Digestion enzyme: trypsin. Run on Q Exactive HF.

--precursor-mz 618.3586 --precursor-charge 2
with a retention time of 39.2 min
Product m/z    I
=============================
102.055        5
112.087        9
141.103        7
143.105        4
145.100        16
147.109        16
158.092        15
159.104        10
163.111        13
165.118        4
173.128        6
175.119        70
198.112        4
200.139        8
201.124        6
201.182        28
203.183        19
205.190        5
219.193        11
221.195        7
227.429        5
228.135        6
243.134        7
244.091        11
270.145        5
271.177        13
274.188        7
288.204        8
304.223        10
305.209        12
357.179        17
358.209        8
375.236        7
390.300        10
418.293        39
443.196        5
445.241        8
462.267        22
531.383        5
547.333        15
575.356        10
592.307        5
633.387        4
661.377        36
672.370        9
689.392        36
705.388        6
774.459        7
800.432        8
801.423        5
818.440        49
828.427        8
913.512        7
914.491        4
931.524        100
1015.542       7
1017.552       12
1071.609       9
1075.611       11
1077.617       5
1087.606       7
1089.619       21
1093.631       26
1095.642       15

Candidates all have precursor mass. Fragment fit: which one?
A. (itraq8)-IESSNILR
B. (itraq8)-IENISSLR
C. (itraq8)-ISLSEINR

(itraq8)-IENISSLR, choice B.

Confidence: highly likely, 90%
Labelled peaks:
y1+	175.12
y7+	818.44
b1+	418.29
b3+	661.38
y6+	689.39
y4+	462.27
internal ENI	357.18
y1-NH3+	158.09
b2+	547.33
y2-NH3+	271.18
internal EN	244.09
y5+	575.36
a1+	390.30
imm. R-NH3	112.09
y6-NH3+	672.37
y2+	288.20
internal NI-CO	200.14
y4-NH3+	445.24
y7-H2O+	800.43
y3-NH3+	358.21
y3+	375.24
b4+	774.46
internal NI	228.14
internal IS	201.12
internal IS-CO	173.13
y7-NH3+	801.42
imm. E	102.06
a3+	633.39